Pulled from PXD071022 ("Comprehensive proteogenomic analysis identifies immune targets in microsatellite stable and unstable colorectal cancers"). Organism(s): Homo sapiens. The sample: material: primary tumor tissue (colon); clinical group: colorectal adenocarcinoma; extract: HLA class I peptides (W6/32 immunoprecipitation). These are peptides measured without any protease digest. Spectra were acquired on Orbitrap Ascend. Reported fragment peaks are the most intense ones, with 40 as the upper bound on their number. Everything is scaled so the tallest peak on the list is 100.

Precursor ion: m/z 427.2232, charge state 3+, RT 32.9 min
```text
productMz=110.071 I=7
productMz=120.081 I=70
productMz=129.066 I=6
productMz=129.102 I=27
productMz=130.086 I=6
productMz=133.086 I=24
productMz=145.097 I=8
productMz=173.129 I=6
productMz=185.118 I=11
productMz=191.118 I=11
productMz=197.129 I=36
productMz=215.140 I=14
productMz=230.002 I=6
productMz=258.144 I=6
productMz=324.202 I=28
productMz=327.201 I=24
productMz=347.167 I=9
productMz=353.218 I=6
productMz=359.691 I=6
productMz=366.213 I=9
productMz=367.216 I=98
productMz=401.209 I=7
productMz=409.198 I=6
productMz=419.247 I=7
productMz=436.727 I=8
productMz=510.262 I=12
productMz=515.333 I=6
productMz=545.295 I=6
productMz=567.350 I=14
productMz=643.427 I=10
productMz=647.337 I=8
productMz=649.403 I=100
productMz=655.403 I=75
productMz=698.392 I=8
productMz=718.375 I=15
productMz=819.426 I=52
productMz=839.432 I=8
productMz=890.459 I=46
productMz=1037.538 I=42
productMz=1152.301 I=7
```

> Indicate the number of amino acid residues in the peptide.
Peptide length = 11 residues.

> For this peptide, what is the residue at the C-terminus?
Lysine (K)

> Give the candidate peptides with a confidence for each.
- EIFATAKENEK	99%

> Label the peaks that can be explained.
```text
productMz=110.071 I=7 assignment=unassigned
productMz=120.081 I=70 assignment=imm(F)
productMz=129.066 I=6 assignment=unassigned
productMz=129.102 I=27 assignment=y1-H2O
productMz=130.086 I=6 assignment=y1-NH3
productMz=133.086 I=24 assignment=unassigned
productMz=145.097 I=8 assignment=unassigned
productMz=173.129 I=6 assignment=unassigned
productMz=185.118 I=11 assignment=unassigned
productMz=191.118 I=11 assignment=unassigned
productMz=197.129 I=36 assignment=unassigned
productMz=215.140 I=14 assignment=a2
productMz=230.002 I=6 assignment=unassigned
productMz=258.144 I=6 assignment=y2-H2O
productMz=324.202 I=28 assignment=unassigned
productMz=327.201 I=24 assignment=unassigned
productMz=347.167 I=9 assignment=unassigned
productMz=353.218 I=6 assignment=unassigned
productMz=359.691 I=6 assignment=y6²⁺
productMz=366.213 I=9 assignment=unassigned
productMz=367.216 I=98 assignment=unassigned
productMz=401.209 I=7 assignment=y7-H2O²⁺
productMz=409.198 I=6 assignment=unassigned
productMz=419.247 I=7 assignment=unassigned
productMz=436.727 I=8 assignment=b8-H2O²⁺
productMz=510.262 I=12 assignment=y9-H2O²⁺
productMz=515.333 I=6 assignment=unassigned
productMz=545.295 I=6 assignment=unassigned
productMz=567.350 I=14 assignment=unassigned
productMz=643.427 I=10 assignment=unassigned
productMz=647.337 I=8 assignment=y5
productMz=649.403 I=100 assignment=unassigned
productMz=655.403 I=75 assignment=unassigned
productMz=698.392 I=8 assignment=unassigned
productMz=718.375 I=15 assignment=y6
productMz=819.426 I=52 assignment=y7
productMz=839.432 I=8 assignment=unassigned
productMz=890.459 I=46 assignment=b8
productMz=1037.538 I=42 assignment=y9
productMz=1152.301 I=7 assignment=unassigned
```

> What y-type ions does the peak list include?
y5, y6, y7 and y9.

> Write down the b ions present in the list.
b8.